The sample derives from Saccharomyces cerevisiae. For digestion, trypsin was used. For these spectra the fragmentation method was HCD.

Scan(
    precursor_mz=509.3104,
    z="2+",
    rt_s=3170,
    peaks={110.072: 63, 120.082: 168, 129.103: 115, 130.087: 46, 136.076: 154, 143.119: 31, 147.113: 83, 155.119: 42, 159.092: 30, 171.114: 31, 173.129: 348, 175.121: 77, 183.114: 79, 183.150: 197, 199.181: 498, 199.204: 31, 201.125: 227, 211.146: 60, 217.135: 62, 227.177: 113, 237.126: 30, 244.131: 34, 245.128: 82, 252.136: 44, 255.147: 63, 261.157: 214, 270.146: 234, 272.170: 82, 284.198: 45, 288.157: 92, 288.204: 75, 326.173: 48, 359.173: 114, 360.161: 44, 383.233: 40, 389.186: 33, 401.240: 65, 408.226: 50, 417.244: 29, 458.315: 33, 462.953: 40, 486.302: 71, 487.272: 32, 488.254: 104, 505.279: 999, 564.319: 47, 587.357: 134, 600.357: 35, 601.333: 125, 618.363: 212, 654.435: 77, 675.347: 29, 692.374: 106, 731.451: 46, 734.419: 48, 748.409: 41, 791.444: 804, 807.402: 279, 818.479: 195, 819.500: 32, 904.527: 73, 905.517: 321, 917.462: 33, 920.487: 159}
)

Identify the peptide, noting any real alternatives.
LIGFTTIPR - 0.99

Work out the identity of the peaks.
791.444 y7; 199.181 a2; 120.082 imm(F); 587.357 y5; 227.177 b2; 272.170 y2; 175.121 y1; 904.527 y8; 486.302 y4; 255.147 y2-NH3; 734.419 y6; 284.198 b3

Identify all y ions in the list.
y1, y2, y4, y5, y6, y7 and y8.